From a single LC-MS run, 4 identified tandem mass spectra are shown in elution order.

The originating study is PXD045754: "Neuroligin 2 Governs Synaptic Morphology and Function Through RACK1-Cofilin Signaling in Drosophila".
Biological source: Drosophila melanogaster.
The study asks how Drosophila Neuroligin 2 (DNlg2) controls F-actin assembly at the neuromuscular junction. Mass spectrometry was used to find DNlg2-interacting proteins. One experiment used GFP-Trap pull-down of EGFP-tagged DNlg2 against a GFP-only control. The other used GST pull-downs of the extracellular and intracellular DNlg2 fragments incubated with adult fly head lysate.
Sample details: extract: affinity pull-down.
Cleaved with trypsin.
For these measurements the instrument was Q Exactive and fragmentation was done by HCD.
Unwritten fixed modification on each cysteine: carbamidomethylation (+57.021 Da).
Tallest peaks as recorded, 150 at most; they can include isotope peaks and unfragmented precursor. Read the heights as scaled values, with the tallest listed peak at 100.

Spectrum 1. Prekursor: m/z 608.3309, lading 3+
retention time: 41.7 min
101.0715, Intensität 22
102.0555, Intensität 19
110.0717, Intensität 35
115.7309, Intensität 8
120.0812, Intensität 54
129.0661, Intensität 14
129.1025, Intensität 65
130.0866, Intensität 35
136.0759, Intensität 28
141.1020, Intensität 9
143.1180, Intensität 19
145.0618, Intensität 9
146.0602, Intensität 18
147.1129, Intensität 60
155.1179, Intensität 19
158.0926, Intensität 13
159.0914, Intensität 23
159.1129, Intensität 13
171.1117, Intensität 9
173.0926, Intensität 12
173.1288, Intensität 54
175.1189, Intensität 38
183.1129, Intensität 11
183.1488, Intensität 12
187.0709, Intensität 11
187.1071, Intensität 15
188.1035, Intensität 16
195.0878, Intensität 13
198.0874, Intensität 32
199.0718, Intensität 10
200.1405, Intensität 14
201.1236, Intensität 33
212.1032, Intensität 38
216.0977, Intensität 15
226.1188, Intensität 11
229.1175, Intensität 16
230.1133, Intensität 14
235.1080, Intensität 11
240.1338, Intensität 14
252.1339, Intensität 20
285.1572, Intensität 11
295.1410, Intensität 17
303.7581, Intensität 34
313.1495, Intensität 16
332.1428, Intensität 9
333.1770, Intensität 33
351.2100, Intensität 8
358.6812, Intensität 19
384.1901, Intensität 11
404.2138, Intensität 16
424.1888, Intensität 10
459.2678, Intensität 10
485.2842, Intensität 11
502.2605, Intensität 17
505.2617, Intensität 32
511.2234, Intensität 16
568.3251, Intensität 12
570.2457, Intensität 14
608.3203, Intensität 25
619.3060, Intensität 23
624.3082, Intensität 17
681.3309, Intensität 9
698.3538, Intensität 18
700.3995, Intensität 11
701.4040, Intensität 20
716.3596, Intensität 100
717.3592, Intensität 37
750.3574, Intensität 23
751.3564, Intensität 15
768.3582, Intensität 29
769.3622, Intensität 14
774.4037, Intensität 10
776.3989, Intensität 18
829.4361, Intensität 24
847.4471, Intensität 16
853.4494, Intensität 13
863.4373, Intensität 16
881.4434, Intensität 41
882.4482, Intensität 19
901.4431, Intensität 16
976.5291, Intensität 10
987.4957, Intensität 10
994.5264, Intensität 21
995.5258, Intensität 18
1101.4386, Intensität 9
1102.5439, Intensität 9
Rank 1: ISGTAGHGSLLLPNTAGEK, probable
Modifications: none
Precursor neutral mass: 1821.971 Da
Marked peaks: y7 at 716.3596, y1-H2O at 129.1025, y1 at 147.1129, a2 at 173.1288, b10 at 881.4434, internal PN at 212.1032, y7 iso1 at 717.3592, immonium H at 110.0717, y1-NH3 at 130.0866, b2 at 201.1236, y3 at 333.1770, internal NT-H2O at 198.0874, y5 at 505.2617, b9 at 768.3582, y8 at 829.4361, y6 at 619.3060, b9-H2O at 750.3574, internal AG-CO at 101.0715, b11 at 994.5264, immonium E at 102.0555, y7++ at 358.6812, b10 iso1 at 882.4482, b11 iso1 at 995.5258, y7-H2O at 698.3538, internal PNT-H2O at 295.1410, b7 at 624.3082, b10-H2O at 863.4373, internal NT-CO at 188.1035, internal PNT at 313.1495, y4 at 404.2138, b9-H2O iso1 at 751.3564, internal NT at 216.0977, b9 iso1 at 769.3622, internal AG at 129.0661, internal GTA at 230.1133, b3-H2O at 240.1338, internal GH at 195.0878, a10 at 853.4494, internal TA at 173.0926, internal GE at 187.0709, internal PNTA at 384.1901, b2-H2O at 183.1129, b11-H2O at 976.5291, b17++ at 774.4037, internal SG at 145.0618, b8 at 681.3309

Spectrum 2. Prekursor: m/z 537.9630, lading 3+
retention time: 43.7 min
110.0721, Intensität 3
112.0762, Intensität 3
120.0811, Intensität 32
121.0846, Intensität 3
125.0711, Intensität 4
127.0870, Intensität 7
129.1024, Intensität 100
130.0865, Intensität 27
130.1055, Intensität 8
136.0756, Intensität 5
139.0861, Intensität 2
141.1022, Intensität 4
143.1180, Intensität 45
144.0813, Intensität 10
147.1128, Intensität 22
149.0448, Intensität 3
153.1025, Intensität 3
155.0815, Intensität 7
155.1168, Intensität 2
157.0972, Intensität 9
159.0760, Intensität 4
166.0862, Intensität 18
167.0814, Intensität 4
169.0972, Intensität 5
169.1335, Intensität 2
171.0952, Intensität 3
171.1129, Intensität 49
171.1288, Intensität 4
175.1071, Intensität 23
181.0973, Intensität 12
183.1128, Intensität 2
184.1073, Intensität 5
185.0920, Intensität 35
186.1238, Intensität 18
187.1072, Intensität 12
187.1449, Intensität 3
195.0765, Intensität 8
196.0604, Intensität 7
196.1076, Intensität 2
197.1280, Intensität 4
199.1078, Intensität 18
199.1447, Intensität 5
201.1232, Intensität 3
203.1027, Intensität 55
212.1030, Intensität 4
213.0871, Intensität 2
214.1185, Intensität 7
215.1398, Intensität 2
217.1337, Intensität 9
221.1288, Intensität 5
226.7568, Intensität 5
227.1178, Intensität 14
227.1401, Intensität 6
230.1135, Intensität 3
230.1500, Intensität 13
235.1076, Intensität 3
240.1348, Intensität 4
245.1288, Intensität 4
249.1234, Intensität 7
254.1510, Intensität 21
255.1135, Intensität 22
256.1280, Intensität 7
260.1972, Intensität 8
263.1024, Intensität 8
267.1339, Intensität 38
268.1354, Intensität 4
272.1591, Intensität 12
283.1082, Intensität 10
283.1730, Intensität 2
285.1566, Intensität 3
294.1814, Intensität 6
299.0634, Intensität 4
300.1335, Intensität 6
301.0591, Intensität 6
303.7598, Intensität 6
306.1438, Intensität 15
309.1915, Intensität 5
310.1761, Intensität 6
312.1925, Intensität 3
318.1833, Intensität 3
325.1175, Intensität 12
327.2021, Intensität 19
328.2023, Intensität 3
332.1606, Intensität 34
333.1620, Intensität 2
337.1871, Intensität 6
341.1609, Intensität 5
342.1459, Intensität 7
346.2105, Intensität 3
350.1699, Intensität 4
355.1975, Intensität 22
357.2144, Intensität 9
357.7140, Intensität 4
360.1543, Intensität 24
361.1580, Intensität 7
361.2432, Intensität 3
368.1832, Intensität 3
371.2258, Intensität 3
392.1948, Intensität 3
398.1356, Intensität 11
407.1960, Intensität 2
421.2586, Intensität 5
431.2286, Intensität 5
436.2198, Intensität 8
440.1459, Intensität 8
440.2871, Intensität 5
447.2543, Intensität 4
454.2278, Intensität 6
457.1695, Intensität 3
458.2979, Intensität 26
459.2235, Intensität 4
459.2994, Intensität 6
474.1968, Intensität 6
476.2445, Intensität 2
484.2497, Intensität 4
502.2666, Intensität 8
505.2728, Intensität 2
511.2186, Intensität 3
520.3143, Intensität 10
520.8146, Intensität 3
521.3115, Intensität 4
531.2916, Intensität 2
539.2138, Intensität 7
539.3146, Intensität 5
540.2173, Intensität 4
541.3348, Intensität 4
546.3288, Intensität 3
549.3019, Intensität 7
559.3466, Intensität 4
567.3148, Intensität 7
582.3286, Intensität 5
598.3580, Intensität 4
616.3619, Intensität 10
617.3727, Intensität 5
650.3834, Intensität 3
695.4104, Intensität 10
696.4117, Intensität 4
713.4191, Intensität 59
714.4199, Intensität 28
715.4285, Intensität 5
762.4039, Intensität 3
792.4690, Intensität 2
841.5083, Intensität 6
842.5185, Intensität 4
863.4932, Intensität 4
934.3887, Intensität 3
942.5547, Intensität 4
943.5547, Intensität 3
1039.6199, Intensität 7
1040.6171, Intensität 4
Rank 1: NPFDVPTKPGTPTIK, confident
Modifications: none
From protein: Bent, isoform F (bt, D1YSG0)
Taxon: Drosophila melanogaster
Precursor neutral mass: 1610.867 Da
Marked peaks: y1-H2O at 129.1024, y7 at 713.4191, immonium F at 120.0811, y7 iso1 at 714.4199, y1-NH3 at 130.0865, y4 at 458.2979, internal PFD at 360.1543, y1 at 147.1128, internal PTK at 327.2021, y6 at 616.3619, y7-H2O at 695.4104, y10++ at 520.3143, y7++ at 357.2144, y2 at 260.1972, b2-NH3 at 195.0765, y1-H2O iso1 at 130.1055, internal PGT at 256.1280, internal PGTPTI at 567.3148, y10 at 1039.6199, internal PFD iso1 at 361.1580, b3-NH3 at 342.1459, internal PTI-H2O at 294.1814, y4 iso1 at 459.2994, y8 at 841.5083, b4 at 474.1968, internal PGTPT at 454.2278, internal PTK-H2O at 309.1915, a2 at 184.1073, y8++ at 421.2586, y4-H2O at 440.2871, internal PTKPGT at 582.3286, y7 iso2 at 715.4285, b3-H2O at 341.1609, b2 at 212.1030, y7-H2O iso1 at 696.4117, internal PFDV at 459.2235, y7++ iso1 at 357.7140, y5 at 559.3466, y10 iso1 at 1040.6171, y6-H2O at 598.3580, y8 iso1 at 842.5185, y10++ iso2 at 521.3115, y5-H2O at 541.3348, y9 at 942.5547, internal PTK iso1 at 328.2023, y10++ iso1 at 520.8146, y3 at 361.2432, immonium F iso1 at 121.0846, internal PTI at 312.1925, y9 iso1 at 943.5547, b4-NH3 at 457.1695

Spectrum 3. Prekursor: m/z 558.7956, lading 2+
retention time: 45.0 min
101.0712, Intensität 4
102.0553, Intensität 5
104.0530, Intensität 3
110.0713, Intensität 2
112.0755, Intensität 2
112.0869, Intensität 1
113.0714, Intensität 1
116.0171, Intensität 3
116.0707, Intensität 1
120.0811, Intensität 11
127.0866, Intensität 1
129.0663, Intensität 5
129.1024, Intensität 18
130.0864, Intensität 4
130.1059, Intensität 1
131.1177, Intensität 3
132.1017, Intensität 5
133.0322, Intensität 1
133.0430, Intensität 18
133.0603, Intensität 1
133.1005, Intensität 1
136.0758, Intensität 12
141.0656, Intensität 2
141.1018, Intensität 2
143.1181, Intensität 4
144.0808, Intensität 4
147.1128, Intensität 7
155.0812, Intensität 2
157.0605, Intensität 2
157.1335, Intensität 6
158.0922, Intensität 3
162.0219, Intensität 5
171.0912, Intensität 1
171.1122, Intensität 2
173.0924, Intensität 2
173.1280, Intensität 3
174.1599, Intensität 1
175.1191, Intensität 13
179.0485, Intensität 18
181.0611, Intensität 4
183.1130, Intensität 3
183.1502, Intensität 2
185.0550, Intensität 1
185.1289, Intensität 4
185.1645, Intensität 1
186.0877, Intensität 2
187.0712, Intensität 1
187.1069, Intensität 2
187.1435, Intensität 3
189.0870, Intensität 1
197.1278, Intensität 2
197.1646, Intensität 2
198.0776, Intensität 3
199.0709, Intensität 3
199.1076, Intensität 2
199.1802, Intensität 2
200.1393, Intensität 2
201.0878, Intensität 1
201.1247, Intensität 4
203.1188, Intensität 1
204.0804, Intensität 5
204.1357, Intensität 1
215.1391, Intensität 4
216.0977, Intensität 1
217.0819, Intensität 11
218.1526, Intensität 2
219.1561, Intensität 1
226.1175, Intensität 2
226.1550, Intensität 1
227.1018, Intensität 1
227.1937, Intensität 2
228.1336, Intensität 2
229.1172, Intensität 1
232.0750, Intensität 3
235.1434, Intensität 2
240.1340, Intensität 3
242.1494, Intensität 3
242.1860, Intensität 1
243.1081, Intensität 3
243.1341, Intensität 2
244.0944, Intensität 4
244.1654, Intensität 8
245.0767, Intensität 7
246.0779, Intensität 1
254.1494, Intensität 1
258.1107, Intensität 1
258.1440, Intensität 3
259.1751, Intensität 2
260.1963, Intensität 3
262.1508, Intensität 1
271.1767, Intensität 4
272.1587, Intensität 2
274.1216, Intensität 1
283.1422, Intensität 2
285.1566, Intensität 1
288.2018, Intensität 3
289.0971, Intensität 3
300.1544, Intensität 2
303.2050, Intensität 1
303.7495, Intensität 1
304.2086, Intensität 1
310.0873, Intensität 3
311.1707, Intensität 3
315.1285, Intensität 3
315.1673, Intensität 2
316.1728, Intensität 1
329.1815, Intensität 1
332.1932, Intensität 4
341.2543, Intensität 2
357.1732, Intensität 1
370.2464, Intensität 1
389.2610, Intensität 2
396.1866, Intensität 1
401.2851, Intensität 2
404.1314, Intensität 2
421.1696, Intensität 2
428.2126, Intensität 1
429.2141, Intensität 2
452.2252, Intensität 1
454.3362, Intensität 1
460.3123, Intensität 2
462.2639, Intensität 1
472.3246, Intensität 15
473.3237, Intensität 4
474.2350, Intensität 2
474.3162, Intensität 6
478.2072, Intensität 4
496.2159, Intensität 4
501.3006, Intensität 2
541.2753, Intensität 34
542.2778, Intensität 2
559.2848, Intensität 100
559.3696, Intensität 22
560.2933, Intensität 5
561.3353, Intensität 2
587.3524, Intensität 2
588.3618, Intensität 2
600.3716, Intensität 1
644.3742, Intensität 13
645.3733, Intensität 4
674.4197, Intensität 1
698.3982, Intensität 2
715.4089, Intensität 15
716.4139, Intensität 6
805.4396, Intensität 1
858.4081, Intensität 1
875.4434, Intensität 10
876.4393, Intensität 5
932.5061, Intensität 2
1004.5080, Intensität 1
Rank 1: AGLCAGDAILR, confident
Modifications: only the fixed ones
From protein: 26S proteasome non-ATPase regulatory subunit 9 (CG9588, Q9VFS8)
Taxon: Drosophila melanogaster
Precursor neutral mass: 1115.577 Da
Marked peaks: immonium C(cam) at 133.0430, y7 at 715.4089, y4 at 472.3246, y1 at 175.1191, y6 at 644.3742, y8 at 875.4434, y7 iso1 at 716.4139, y8 iso1 at 876.4393, b2 at 129.0663, y6 iso1 at 645.3733, a2 at 101.0712, y4 iso1 at 473.3237, y2-NH3 at 271.1767, internal AGD at 244.0944, internal CAG at 289.0971, y1-NH3 at 158.0922, internal AGDA at 315.1285, b3 at 242.1494, y2 at 288.2018, y5 at 587.3524, internal DAI at 300.1544, y3 at 401.2851, y8-H2O++ at 429.2141, immonium R-NH3 at 112.0869, y8-NH3 at 858.4081

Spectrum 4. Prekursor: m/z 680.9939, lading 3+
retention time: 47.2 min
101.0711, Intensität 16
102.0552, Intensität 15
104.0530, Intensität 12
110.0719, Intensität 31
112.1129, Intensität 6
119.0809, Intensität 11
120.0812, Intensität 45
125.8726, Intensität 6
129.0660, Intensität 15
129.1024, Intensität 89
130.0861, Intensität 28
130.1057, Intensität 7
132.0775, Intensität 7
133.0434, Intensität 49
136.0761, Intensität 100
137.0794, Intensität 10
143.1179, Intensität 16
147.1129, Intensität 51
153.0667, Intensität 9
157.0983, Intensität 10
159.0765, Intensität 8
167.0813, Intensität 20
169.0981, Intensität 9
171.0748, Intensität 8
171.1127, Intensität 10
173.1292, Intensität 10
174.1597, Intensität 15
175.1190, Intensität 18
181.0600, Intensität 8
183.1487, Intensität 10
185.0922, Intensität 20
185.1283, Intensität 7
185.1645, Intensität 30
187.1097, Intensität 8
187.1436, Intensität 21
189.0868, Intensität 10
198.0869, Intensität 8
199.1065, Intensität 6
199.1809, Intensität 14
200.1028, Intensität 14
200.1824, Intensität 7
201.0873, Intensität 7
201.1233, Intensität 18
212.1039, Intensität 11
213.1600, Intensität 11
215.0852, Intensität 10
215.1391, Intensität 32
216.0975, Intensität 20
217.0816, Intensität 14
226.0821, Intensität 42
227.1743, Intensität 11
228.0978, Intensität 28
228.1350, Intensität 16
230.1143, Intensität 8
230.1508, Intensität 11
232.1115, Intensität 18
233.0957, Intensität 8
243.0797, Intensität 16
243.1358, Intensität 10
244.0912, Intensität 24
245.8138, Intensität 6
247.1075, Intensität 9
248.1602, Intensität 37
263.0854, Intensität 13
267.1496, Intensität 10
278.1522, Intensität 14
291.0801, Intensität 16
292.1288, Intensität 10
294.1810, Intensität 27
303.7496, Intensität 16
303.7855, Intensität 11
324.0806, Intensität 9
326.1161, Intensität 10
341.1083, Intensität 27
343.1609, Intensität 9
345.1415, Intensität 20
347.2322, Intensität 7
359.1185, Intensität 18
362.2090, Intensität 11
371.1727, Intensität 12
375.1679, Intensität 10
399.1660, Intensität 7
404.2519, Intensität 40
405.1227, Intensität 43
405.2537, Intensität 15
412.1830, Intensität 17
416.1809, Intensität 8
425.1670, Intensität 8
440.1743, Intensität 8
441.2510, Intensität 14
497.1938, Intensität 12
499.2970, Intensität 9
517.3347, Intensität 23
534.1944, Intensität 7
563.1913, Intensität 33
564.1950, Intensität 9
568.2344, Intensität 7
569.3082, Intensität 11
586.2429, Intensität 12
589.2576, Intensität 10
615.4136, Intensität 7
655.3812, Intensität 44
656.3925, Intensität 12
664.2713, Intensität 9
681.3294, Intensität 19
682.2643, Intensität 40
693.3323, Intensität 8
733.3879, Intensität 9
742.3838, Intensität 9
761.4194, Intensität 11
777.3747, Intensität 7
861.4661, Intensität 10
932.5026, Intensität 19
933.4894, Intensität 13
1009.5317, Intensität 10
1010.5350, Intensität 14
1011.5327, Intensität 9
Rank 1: ENDVGAYTCVATNEIGVTK, probable
Modifications: only the fixed ones
From protein: Protein Obscurin (Obsc, A8DYP0)
Taxon: Drosophila melanogaster
Precursor neutral mass: 2039.960 Da
Marked peaks: immonium Y at 136.0761, y1-H2O at 129.1024, y1 at 147.1129, immonium C(cam) at 133.0434, b2-H2O at 226.0821, y4 at 404.2519, y2 at 248.1602, y1-NH3 at 130.0861, b3-H2O at 341.1083, b2 at 244.0912, y5 at 517.3347, a2 at 216.0975, internal TNE at 345.1415, y9 at 932.5026, b3 at 359.1185, internal VGA at 228.1350, y4 iso1 at 405.2537, a1 at 102.0552, b6 at 586.2429, b5-H2O at 497.1938, y2-H2O at 230.1508, internal GAY at 292.1288, y8 at 861.4661, immonium Y iso1 at 137.0794, internal DVGA at 343.1609, b4-H2O at 440.1743, b6-H2O at 568.2344, y3 at 347.2322, y1-H2O iso1 at 130.1057